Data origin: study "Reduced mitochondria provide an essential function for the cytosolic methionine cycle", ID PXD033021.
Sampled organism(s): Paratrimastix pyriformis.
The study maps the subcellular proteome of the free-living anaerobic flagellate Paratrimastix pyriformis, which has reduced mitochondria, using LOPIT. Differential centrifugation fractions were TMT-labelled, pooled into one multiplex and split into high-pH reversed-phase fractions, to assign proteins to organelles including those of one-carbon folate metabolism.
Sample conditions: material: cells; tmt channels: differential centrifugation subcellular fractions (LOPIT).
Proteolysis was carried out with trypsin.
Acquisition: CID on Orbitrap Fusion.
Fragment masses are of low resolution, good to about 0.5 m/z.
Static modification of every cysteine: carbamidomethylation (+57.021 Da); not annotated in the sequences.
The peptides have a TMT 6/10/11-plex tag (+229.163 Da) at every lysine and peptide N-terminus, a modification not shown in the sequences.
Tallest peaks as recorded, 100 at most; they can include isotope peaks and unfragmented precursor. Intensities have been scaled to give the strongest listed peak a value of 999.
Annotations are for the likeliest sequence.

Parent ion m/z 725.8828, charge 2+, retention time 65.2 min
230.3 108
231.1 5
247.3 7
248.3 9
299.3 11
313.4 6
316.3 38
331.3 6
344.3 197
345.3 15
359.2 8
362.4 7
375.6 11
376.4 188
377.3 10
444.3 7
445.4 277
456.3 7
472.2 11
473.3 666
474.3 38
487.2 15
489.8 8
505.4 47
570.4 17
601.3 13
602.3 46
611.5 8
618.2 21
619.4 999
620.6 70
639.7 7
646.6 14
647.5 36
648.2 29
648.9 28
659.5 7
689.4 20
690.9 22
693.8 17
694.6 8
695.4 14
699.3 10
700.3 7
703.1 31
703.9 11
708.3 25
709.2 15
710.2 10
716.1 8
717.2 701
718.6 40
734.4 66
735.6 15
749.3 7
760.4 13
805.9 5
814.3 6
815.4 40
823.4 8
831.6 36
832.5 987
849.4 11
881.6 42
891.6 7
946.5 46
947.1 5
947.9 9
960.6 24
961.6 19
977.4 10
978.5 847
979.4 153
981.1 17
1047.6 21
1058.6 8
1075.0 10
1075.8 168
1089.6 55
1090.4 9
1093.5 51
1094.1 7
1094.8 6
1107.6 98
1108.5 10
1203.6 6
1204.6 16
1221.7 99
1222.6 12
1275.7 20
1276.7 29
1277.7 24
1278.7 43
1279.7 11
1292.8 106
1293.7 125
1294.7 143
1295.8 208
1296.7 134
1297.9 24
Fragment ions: a1 = 316.3; b1 = 344.3; y1 = 376.4; y1 isotope = 377.3; a2 = 445.4; b2 = 473.3; b2 isotope = 474.3; y2 = 505.4; y3-NH3 = 602.3; y3 = 619.4; y3 isotope = 620.6; a4 = 689.4; prec-H2O 2+ = 717.2; y4 = 734.4; y4 isotope = 735.6; b5-NH3 = 815.4; b5 = 832.5; y5 = 881.6; b6 = 946.5; y6-H2O = 960.6; y6 = 978.5; y6 isotope = 979.4; a7 = 1047.6; y7-H2O = 1089.6; y7 = 1107.6; y7 isotope = 1108.5
Suggested sequence: NEPFDNEK
Assignment confidence: 99%
Modifications: only the fixed ones | Calculated mass: 1449.7506 Da | Precursor mass error: +0.3 ppm | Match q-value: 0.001 | From protein: Dynein heavy chain, cytoplasmic (PAPYR_1884, A0ABQ8UVI2) | Residues: 4854-4861 | Protein's organism: Paratrimastix pyriformis | Precursor neutral mass: 1449.751 Da